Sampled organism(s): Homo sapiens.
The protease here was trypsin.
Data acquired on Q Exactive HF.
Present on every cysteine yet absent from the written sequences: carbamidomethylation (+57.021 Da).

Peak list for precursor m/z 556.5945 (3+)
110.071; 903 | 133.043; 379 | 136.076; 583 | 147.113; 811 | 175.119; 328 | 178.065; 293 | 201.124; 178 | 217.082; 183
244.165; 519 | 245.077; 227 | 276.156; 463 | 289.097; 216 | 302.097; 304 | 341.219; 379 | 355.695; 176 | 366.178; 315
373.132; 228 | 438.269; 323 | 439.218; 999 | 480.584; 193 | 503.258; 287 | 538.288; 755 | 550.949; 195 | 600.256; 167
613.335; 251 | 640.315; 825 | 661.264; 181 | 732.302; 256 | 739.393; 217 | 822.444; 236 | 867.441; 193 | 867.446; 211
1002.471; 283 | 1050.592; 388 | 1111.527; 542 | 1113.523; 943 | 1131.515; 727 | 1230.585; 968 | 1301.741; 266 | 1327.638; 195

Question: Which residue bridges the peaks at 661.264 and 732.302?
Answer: The residue mass of alanine (A) is 71.037, which matches the gap of 71.038.

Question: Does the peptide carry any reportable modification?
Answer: No, nothing to report.

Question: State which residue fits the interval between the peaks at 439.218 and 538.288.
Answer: The observed gap, 99.070, agrees with the residue mass of valine (V), 99.068.

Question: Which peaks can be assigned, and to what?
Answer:
| m/z | ion |
|---|---|
| 147.11 | y1 +K |
| 276.16 | y2 +E |
| 439.22 | y3 +Y |
| 538.29 | y4 +V |
| 822.44 | y7 +GNI |
| 289.10 | b2 +CQ |
| 661.26 | b5 +KED |
| 732.30 | b6 +A |
| 133.04 | a1 |
| 136.08 | Y immonium |

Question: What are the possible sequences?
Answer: CQKEDANGNIVYEK
Certainty: very strong
Close rivals: none
Further peaks fit a co-eluting peptide: EVHHDIREDVPPPK (3+, m/z 556.62): y2 244.17, y3 341.22, b3 366.18, y4 438.27, y9 1050.59, b9 1131.52, b10 1230.59, b11 1327.64